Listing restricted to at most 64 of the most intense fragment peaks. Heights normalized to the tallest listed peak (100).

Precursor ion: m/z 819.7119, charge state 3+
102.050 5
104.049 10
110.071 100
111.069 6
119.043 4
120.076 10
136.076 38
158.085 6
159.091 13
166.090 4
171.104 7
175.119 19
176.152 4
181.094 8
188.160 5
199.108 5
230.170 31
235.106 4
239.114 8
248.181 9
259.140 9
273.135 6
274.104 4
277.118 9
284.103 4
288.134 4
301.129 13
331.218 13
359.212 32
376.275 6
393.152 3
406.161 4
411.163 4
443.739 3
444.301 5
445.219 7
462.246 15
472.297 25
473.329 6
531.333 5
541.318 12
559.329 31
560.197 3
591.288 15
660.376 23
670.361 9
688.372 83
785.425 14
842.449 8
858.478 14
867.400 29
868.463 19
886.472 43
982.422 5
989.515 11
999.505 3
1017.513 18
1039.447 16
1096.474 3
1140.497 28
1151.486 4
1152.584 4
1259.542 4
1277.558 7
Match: (+229.16)-ELSEPTMYHTGDFEEWTR (confidence 0.99)
Chemical formula: C106[13C]4H158N25[15N]O36S | Calculated mass: 2456.1157 Da | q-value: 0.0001 | Species: Homo sapiens | Observed mass: 2456.114 Da | Residues whose order the peaks leave open: F13-E14, W16-T17
Fragment ions:
  110.071 immonium H
  136.076 immonium Y
  159.091 immonium W
  175.119 y1
  199.108 int. PT
  230.170 cleaved tag
  239.114 int. HT
  259.140 y2-NH3
  273.135 int. YH-CO
  274.104 int. TGD
  277.118 int. FE
  288.134 int. WT
  301.129 int. YH
  331.218 a1
  359.212 b1
  406.161 int. FEE
  411.163 int. HTGD
  444.301 a2
  445.219 y3-NH3
  462.246 y3
  472.297 b2
  531.333 a3
  541.318 b3-H2O
  559.329 b3
  591.288 y4
  660.376 a4
  670.361 b4-H2O
  688.372 b4
  785.425 b5
  858.478 a6
  867.400 y6
  868.463 b6-H2O
  886.472 b6
  982.422 y7
  989.515 a7
  999.505 b7-H2O
  1017.513 b7
  1039.447 y8
  1140.497 y9
  1259.542 y10-H2O
  1277.558 y10

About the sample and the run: In terms of species, the sample is from Homo sapiens. Experimental condition: material: secretome (cell culture supernatant). Digested with trypsin. MS instrument: Q Exactive.